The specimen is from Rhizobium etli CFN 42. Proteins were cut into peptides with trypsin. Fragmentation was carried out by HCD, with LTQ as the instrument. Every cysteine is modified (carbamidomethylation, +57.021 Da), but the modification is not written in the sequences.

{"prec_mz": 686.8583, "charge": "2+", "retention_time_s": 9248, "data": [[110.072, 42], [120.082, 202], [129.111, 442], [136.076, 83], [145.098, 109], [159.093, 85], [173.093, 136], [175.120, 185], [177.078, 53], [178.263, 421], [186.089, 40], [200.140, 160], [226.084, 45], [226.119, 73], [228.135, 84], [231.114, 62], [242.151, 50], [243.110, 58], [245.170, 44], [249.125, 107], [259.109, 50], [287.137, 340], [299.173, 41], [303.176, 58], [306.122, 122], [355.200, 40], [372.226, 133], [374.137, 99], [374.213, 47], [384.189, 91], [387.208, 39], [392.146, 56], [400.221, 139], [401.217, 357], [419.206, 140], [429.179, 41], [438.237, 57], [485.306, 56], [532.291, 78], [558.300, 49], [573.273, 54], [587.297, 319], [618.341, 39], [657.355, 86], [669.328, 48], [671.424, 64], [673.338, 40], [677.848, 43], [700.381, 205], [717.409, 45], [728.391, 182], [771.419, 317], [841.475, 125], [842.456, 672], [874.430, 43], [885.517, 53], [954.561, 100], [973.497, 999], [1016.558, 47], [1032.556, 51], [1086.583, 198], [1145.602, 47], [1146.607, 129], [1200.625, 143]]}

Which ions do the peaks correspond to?
  175.120 y1+ +R
  401.217 y3+ +PE
  587.297 y4+ +W
  700.381 y5+ +L
  771.419 y6+ +A
  842.456 y7+ +A
  973.497 y8+ +M
  1086.583 y9+ +I
  1200.625 y10+ +N
  173.093 b2+ +TA
  287.137 b3+ +N
  400.221 b4+ +I
  673.338 b7+ +MAA
  384.189 y3-NH3+
  145.098 a2+
  372.226 a4+
  677.848 p-H2O++
  186.089 int AN
  200.140 int NI-CO
  228.135 int NI
  299.173 int ANI
  387.208 int IMAA
  159.093 imm. W

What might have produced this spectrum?
TANIMAALWPER (secure)